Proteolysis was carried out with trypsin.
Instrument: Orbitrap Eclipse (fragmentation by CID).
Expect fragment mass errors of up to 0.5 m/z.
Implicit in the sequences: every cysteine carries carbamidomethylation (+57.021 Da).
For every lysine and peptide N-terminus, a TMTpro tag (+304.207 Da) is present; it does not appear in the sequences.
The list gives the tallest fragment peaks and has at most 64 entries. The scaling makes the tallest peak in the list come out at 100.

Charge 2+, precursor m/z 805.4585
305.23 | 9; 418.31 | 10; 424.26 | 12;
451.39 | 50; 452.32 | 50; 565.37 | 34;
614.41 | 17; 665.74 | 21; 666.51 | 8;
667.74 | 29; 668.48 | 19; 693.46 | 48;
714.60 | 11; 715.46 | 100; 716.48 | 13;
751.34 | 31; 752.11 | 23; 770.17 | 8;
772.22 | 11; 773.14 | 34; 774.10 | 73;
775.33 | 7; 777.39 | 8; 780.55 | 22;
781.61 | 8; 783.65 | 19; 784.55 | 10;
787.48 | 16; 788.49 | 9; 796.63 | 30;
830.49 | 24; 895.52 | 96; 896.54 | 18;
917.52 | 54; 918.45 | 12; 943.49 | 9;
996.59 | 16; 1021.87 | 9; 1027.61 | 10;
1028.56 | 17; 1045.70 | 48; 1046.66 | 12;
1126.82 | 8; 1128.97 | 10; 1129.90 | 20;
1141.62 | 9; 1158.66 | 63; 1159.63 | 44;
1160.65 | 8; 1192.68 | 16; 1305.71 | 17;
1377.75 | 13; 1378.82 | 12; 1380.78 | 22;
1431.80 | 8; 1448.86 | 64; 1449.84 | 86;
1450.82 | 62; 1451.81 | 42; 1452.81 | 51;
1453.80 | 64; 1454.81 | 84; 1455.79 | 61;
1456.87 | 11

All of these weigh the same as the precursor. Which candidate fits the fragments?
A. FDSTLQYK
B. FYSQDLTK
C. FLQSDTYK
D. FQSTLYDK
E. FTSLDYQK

It's C: FLQSDTYK.

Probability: 0.99
Peak assignments:
451.39 → y1
614.41 → y2
715.46 → y3
830.49 → y4
917.52 → y5
1045.70 → y6
1158.66 → y7
565.37 → b2
693.46 → b3
780.55 → b4
895.52 → b5
996.59 → b6
1027.61 → y6-H2O
1028.56 → y6-NH3
424.26 → a1
1141.62 → b7-H2O or y7-NH3
796.63 → parent-H2O²⁺
716.48 → y3 13C
781.61 → b4 13C
896.54 → b5 13C
918.45 → y5 13C
1046.66 → y6 13C